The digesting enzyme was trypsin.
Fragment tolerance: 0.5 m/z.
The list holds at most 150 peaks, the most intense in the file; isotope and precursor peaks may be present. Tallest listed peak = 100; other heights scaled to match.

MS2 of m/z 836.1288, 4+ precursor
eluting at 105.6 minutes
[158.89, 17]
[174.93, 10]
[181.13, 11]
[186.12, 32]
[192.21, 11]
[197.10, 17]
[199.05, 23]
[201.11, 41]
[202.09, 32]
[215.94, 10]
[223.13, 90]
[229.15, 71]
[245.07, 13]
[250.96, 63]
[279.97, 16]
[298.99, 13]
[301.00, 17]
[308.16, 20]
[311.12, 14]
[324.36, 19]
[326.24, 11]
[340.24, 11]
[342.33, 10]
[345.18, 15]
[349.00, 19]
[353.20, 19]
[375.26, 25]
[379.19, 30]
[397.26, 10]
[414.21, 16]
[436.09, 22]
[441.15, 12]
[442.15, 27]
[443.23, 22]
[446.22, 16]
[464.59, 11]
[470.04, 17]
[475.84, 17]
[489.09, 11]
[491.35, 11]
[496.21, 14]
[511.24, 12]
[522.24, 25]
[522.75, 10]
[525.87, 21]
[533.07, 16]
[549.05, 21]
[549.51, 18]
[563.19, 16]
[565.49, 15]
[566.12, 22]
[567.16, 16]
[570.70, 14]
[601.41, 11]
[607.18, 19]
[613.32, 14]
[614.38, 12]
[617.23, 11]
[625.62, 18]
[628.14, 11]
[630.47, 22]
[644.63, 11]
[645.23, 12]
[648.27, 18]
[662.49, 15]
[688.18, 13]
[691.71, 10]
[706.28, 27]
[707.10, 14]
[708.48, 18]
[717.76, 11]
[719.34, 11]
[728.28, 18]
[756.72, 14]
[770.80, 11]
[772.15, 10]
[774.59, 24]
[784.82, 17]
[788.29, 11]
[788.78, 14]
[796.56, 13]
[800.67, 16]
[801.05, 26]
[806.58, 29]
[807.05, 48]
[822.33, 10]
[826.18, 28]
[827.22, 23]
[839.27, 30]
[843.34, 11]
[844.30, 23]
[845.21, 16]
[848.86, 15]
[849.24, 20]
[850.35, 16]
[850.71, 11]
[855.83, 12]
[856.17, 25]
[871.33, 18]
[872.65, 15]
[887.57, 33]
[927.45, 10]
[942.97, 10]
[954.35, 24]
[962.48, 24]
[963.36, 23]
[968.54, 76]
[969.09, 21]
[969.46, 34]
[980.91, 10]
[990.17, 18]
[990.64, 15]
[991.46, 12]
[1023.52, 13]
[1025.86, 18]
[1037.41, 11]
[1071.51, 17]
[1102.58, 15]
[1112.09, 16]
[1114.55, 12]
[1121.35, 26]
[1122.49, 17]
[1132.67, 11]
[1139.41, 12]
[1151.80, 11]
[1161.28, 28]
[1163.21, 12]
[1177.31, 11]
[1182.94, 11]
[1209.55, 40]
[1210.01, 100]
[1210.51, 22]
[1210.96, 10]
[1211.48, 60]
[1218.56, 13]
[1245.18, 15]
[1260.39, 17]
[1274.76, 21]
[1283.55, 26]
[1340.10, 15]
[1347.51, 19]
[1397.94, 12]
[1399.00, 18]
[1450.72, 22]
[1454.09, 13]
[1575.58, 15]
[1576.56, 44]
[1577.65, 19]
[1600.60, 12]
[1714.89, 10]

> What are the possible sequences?
- SYGQLDIFPTQDTYHPMSEYPTYHTHGR [99%]

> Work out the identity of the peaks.
y1 at 174.93 | a2 at 223.13 | b2 at 250.96 | b3 at 308.16 | b4 at 436.09 | y5 at 607.18 | y7 at 871.33 | y8 at 968.54 | y19^2 at 1161.28 | y20^2 at 1210.01 | y10 at 1260.39 | y11 at 1347.51

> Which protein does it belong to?
Mucin-1 (Muc1, Q02496), residues 565 to 592.

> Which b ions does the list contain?
b2, b3 and b4.

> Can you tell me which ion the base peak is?
That peak, m/z 1210.01, is y20^2: the last 20 residues (PTQDTYHPMSEYPTYHTHGR), charge 2+.

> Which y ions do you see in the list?
y1, y5, y7, y8, y10, y11, y19 and y20.